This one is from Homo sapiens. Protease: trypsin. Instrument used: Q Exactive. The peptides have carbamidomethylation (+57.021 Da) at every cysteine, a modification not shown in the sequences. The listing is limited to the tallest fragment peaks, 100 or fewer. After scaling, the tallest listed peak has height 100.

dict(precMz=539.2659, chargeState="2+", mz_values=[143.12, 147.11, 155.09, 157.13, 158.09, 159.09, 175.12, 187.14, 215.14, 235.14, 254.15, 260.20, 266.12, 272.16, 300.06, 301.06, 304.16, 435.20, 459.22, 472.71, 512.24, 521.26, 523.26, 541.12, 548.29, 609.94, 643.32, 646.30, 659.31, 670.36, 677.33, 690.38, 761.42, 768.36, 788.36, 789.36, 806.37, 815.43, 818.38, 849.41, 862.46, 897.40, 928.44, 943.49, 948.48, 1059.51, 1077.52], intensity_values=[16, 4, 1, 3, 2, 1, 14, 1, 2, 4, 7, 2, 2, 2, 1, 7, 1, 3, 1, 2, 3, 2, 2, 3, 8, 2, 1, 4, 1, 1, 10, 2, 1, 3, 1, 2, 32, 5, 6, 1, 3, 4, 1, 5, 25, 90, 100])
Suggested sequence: ITGELEEMR (75%) or ITGEELEMR (20%)
The order of two neighbouring residues is in doubt.
Observed mass: 1076.517 Da
Assigned peaks (top candidate):
ion	m/z
y1 +R	175.12
y3 +EM	435.20
y5 +LE	677.33
y6 +E	806.37
b2 +IT	215.14
b3 +G	272.16
b6 +ELE	643.32
y1-17	158.09
y5-18	659.31
y6-18	788.36
b3-18	254.15
a2	187.14
parent	1077.52